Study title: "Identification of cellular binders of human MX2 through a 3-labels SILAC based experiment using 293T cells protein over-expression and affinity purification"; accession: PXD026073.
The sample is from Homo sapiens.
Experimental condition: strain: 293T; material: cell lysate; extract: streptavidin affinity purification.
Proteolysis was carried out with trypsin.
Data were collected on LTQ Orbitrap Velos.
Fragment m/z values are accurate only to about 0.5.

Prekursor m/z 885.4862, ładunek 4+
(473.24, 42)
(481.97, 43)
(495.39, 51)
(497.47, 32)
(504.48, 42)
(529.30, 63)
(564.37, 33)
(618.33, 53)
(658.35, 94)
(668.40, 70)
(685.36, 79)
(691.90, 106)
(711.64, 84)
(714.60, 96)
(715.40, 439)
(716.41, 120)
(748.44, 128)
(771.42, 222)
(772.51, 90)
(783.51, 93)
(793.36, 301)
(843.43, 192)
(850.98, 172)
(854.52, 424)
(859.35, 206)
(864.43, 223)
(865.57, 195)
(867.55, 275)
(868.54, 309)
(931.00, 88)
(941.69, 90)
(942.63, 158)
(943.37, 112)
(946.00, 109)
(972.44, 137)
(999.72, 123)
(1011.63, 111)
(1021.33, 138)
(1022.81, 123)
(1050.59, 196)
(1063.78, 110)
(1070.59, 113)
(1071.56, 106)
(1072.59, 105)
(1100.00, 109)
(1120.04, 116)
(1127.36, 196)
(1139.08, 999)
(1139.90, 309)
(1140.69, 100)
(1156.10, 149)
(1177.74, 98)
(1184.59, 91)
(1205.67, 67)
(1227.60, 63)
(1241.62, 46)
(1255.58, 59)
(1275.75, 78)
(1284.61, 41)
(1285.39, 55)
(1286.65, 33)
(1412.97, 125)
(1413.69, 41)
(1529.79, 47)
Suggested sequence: YLC[Carbamidomethyl]DEQK[Label:2H(4)]ELQALYALQALVVTLEQPPNLLR[Label:13C(6)]
Assignment confidence: probable, 90%
Mods: carbamidomethylation on C3, a SILAC label on K7 and a heavy SILAC label on R30
Formula: C153[13C]6H254[2H]4N40O48S
Error: +0.2 ppm
Bond coverage: 9 of 29
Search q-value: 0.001
From protein: Eukaryotic translation initiation factor 4 gamma 1 (EIF4G1, Q04637)
Taxon: Homo sapiens
Order taken from the database: Y1-A11, Y13-A17, L18-V19, V20-T21, P26-R30
Fragment annotation:
(473.24, 42) "unassigned"
(481.97, 43) "unassigned"
(495.39, 51) "unassigned"
(497.47, 32) "unassigned"
(504.48, 42) "unassigned"
(529.30, 63) "unassigned"
(564.37, 33) "unassigned"
(618.33, 53) "y5"
(658.35, 94) "unassigned"
(668.40, 70) "unassigned"
(685.36, 79) "unassigned"
(691.90, 106) "b11++"
(711.64, 84) "unassigned"
(714.60, 96) "unassigned"
(715.40, 439) "y6"
(716.41, 120) "y6 isotope"
(748.44, 128) "b12++"
(771.42, 222) "unassigned"
(772.51, 90) "unassigned"
(783.51, 93) "unassigned"
(793.36, 301) "unassigned"
(843.43, 192) "y7"
(850.98, 172) "unassigned"
(854.52, 424) "unassigned"
(859.35, 206) "unassigned"
(864.43, 223) "unassigned"
(865.57, 195) "unassigned"
(867.55, 275) "unassigned"
(868.54, 309) "unassigned"
(931.00, 88) "unassigned"
(941.69, 90) "unassigned"
(942.63, 158) "unassigned"
(943.37, 112) "unassigned"
(946.00, 109) "unassigned"
(972.44, 137) "y8"
(999.72, 123) "unassigned"
(1011.63, 111) "unassigned"
(1021.33, 138) "b17++"
(1022.81, 123) "y18++"
(1050.59, 196) "unassigned"
(1063.78, 110) "unassigned"
(1070.59, 113) "unassigned"
(1071.56, 106) "unassigned"
(1072.59, 105) "unassigned"
(1100.00, 109) "unassigned"
(1120.04, 116) "unassigned"
(1127.36, 196) "b19++"
(1139.08, 999) "unassigned"
(1139.90, 309) "unassigned"
(1140.69, 100) "unassigned"
(1156.10, 149) "unassigned"
(1177.74, 98) "unassigned"
(1184.59, 91) "unassigned"
(1205.67, 67) "unassigned"
(1227.60, 63) "b21++"
(1241.62, 46) "unassigned"
(1255.58, 59) "unassigned"
(1275.75, 78) "unassigned"
(1284.61, 41) "b22++"
(1285.39, 55) "unassigned"
(1286.65, 33) "unassigned"
(1412.97, 125) "b24++"
(1413.69, 41) "unassigned"
(1529.79, 47) "unassigned"